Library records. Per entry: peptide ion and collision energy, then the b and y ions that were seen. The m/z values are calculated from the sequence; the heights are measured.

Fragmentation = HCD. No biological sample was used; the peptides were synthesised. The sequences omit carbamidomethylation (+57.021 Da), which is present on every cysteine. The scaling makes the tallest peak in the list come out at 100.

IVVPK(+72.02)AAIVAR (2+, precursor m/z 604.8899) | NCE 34
mz = 1095.688; abundance = 1; label = y_10
mz = 996.620; abundance = 21; label = y_9
mz = 897.552; abundance = 100; label = y_8
mz = 800.499; abundance = 13; label = y_7
mz = 600.383; abundance = 24; label = y_6
mz = 529.346; abundance = 7; label = y_5
mz = 498.814; abundance = 7; label = y_9(2+)
mz = 458.309; abundance = 3; label = y_4
mz = 449.279; abundance = 67; label = y_8(2+)
mz = 400.753; abundance = 2; label = y_7(2+)
mz = 345.224; abundance = 2; label = y_3
mz = 312.228; abundance = 3; label = b_3
mz = 213.160; abundance = 58; label = b_2
mz = 175.119; abundance = 25; label = y_1

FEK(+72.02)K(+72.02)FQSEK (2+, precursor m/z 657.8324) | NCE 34
mz = 1167.589; abundance = 28; label = y_8
mz = 1038.547; abundance = 100; label = y_7
mz = 838.430; abundance = 88; label = y_6
mz = 824.419; abundance = 5; label = b_5
mz = 677.350; abundance = 6; label = b_4
mz = 638.314; abundance = 92; label = y_5
mz = 519.777; abundance = 23; label = y_7(2+)
mz = 491.246; abundance = 32; label = y_4
mz = 477.234; abundance = 41; label = b_3
mz = 419.719; abundance = 4; label = y_6(2+)
mz = 363.187; abundance = 56; label = y_3
mz = 277.118; abundance = 27; label = b_2
mz = 276.155; abundance = 12; label = y_2
mz = 147.113; abundance = 39; label = y_1

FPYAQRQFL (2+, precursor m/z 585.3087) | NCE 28
mz = 1022.542; abundance = 18; label = y_8
mz = 925.489; abundance = 74; label = y_7
mz = 891.447; abundance = 7; label = b_7
mz = 762.426; abundance = 42; label = y_6
mz = 691.389; abundance = 14; label = y_5
mz = 563.330; abundance = 12; label = y_4
mz = 519.761; abundance = 8; label = b_8(2+)
mz = 511.775; abundance = 100; label = y_8(2+)
mz = 479.229; abundance = 3; label = b_4
mz = 463.248; abundance = 6; label = y_7(2+)
mz = 446.227; abundance = 11; label = b_7(2+)
mz = 408.192; abundance = 6; label = b_3
mz = 279.170; abundance = 4; label = y_2
mz = 245.128; abundance = 21; label = b_2
mz = 132.102; abundance = 9; label = y_1

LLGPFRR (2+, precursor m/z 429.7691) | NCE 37
mz = 745.447; abundance = 16; label = y_6
mz = 684.419; abundance = 5; label = b_6
mz = 632.363; abundance = 45; label = y_5
mz = 575.341; abundance = 9; label = y_4
mz = 478.288; abundance = 3; label = y_3
mz = 373.227; abundance = 58; label = y_6(2+)
mz = 331.220; abundance = 2; label = y_2
mz = 316.685; abundance = 56; label = y_5(2+)
mz = 288.174; abundance = 23; label = y_4(2+)
mz = 284.197; abundance = 3; label = b_3
mz = 227.175; abundance = 20; label = b_2
mz = 175.119; abundance = 100; label = y_1

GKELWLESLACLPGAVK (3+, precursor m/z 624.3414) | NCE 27
mz = 1400.724; abundance = 1; label = b_12
mz = 1287.640; abundance = 3; label = b_11
mz = 1144.603; abundance = 4; label = y_11
mz = 1127.609; abundance = 7; label = b_10
mz = 1056.572; abundance = 11; label = b_9
mz = 1015.560; abundance = 13; label = y_10
mz = 943.488; abundance = 19; label = b_8
mz = 928.528; abundance = 9; label = y_9
mz = 856.456; abundance = 10; label = b_7
mz = 843.450; abundance = 2; label = y_15(2+)
mz = 815.444; abundance = 89; label = y_8
mz = 744.407; abundance = 100; label = y_7
mz = 727.414; abundance = 13; label = b_6
mz = 722.387; abundance = 2; label = y_13(2+)
mz = 700.866; abundance = 2; label = b_12(2+)
mz = 644.324; abundance = 5; label = b_11(2+)
mz = 629.347; abundance = 2; label = y_12(2+)
mz = 614.330; abundance = 14; label = b_5
mz = 584.377; abundance = 38; label = y_6
mz = 572.805; abundance = 2; label = y_11(2+)
mz = 564.308; abundance = 6; label = b_10(2+)
mz = 528.790; abundance = 5; label = b_9(2+)
mz = 508.284; abundance = 3; label = y_10(2+)
mz = 472.248; abundance = 5; label = b_8(2+)
mz = 471.293; abundance = 97; label = y_5
mz = 464.768; abundance = 5; label = y_9(2+)
mz = 428.732; abundance = 3; label = b_7(2+)
mz = 428.250; abundance = 9; label = b_4
mz = 408.226; abundance = 17; label = y_8(2+)
mz = 374.240; abundance = 3; label = y_4
mz = 372.707; abundance = 17; label = y_7(2+)
mz = 364.211; abundance = 2; label = b_6(2+)
mz = 317.218; abundance = 2; label = y_3
mz = 315.166; abundance = 3; label = b_3
mz = 292.692; abundance = 3; label = y_6(2+)
mz = 246.181; abundance = 4; label = y_2
mz = 236.150; abundance = 7; label = y_5(2+)
mz = 186.124; abundance = 7; label = b_2
mz = 147.113; abundance = 5; label = y_1

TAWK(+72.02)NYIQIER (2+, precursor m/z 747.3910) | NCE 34
mz = 1077.536; abundance = 3; label = b_8
mz = 949.478; abundance = 100; label = b_7
mz = 559.287; abundance = 2; label = b_4
mz = 359.171; abundance = 4; label = b_3
mz = 175.119; abundance = 18; label = y_1
mz = 173.092; abundance = 4; label = b_2

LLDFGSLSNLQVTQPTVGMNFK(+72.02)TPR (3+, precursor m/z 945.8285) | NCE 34
mz = 1647.852; abundance = 2; label = y_14
mz = 1548.784; abundance = 7; label = y_13
mz = 1516.801; abundance = 1; label = b_14
mz = 1447.736; abundance = 7; label = y_12
mz = 1388.742; abundance = 1; label = b_13
mz = 1319.678; abundance = 100; label = y_11
mz = 1287.694; abundance = 3; label = b_12
mz = 1222.625; abundance = 12; label = y_10
mz = 1188.626; abundance = 7; label = b_11
mz = 1121.577; abundance = 18; label = y_9
mz = 1060.567; abundance = 12; label = b_10
mz = 1022.509; abundance = 69; label = y_8
mz = 965.487; abundance = 11; label = y_7
mz = 947.483; abundance = 9; label = b_9
mz = 834.447; abundance = 15; label = y_6
mz = 833.440; abundance = 3; label = b_8
mz = 746.408; abundance = 5; label = b_7
mz = 720.404; abundance = 8; label = y_5
mz = 660.342; abundance = 11; label = y_11(2+)
mz = 633.324; abundance = 6; label = b_6
mz = 573.336; abundance = 9; label = y_4
mz = 546.292; abundance = 2; label = b_5
mz = 489.271; abundance = 2; label = b_4
mz = 373.219; abundance = 15; label = y_3
mz = 342.202; abundance = 16; label = b_3
mz = 287.171; abundance = 1; label = y_4(2+)
mz = 272.172; abundance = 16; label = y_2
mz = 227.175; abundance = 9; label = b_2
mz = 175.119; abundance = 8; label = y_1

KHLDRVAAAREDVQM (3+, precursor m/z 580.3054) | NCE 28
mz = 805.907; abundance = 100; label = y_14(2+)
mz = 795.429; abundance = 40; label = b_14(2+)
mz = 737.378; abundance = 60; label = y_13(2+)
mz = 731.400; abundance = 37; label = b_13(2+)
mz = 681.865; abundance = 17; label = b_12(2+)
mz = 680.836; abundance = 9; label = y_12(2+)
mz = 623.322; abundance = 9; label = y_11(2+)
mz = 494.272; abundance = 9; label = b_4
mz = 278.117; abundance = 3; label = y_2
mz = 266.161; abundance = 6; label = b_2
mz = 150.058; abundance = 17; label = y_1

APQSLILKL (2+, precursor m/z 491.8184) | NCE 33
mz = 911.592; abundance = 8; label = y_8
mz = 814.540; abundance = 30; label = y_7
mz = 723.440; abundance = 6; label = b_7
mz = 686.481; abundance = 33; label = y_6
mz = 610.356; abundance = 19; label = b_6
mz = 599.449; abundance = 7; label = y_5
mz = 497.272; abundance = 12; label = b_5
mz = 486.365; abundance = 12; label = y_4
mz = 456.300; abundance = 100; label = y_8(2+)
mz = 384.188; abundance = 7; label = b_4
mz = 373.281; abundance = 23; label = y_3
mz = 297.156; abundance = 6; label = b_3
mz = 260.197; abundance = 53; label = y_2
mz = 169.097; abundance = 21; label = b_2
mz = 132.102; abundance = 7; label = y_1